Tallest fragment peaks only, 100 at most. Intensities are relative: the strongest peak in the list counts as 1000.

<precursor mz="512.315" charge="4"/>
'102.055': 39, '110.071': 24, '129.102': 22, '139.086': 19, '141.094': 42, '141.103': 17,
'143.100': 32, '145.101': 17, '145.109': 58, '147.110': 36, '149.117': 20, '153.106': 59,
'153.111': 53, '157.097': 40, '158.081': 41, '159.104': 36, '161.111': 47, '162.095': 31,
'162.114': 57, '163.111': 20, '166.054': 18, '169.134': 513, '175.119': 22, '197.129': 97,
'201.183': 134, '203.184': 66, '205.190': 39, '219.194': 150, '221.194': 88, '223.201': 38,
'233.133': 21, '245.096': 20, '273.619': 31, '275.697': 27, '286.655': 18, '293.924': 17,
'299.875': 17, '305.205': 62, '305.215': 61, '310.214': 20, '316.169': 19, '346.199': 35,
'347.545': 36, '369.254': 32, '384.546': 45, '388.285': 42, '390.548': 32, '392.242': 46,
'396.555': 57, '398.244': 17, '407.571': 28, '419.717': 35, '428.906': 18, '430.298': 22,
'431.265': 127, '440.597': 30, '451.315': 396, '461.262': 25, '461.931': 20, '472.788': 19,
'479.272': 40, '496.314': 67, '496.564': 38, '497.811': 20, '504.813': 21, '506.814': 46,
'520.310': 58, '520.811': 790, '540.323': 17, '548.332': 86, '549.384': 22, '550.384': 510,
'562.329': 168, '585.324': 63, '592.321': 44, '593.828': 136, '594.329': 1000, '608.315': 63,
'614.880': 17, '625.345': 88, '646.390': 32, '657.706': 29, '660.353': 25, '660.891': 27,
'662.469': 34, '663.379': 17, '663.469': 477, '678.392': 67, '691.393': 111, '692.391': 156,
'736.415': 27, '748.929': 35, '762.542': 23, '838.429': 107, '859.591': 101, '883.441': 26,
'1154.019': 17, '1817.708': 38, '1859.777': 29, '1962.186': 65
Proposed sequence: [iTRAQ8plex]-SSEK[iTRAQ8plex]M[Oxidation]PVIVK[iTRAQ8plex] [very high, 99%]
Modifications: an iTRAQ 8-plex tag on the N-terminus, an iTRAQ 8-plex tag on K4, oxidation on M5 and an iTRAQ 8-plex tag on K10
Chemical formula: C70[13C]21H160N21[15N]3O25S
Cleavages seen: 9 of 9
Order not fixed by the main ion series: none
Peak annotations: 102.055 immonium E; 169.134 internal PV-CO; 197.129 internal PV; 245.096 internal M[Oxidation]P; 275.697 y2^2+; 305.215 tag ion; 310.214 internal PVI; 392.242 b1; 430.298 y5^2+; 451.315 y1; 461.262 b2-H2O; 479.272 b2; 496.314 precursor-CH4SO^4+; 496.564 precursor-CH4SO^4+ iso1; 520.811 b4^2+; 550.384 y2; 585.324 b5-H2O^2+; 594.329 b5^2+; 608.315 b3; 663.469 y3; 692.391 b7^2+; 748.929 b8^2+; 762.542 y4; 859.591 y5

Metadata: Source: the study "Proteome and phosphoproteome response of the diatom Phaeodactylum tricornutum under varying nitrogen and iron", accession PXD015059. The sample was prepared from Phaeodactylum tricornutum. Experimental condition: material: cells; fraction: fraction 3. For these measurements the instrument was LTQ Orbitrap Velos.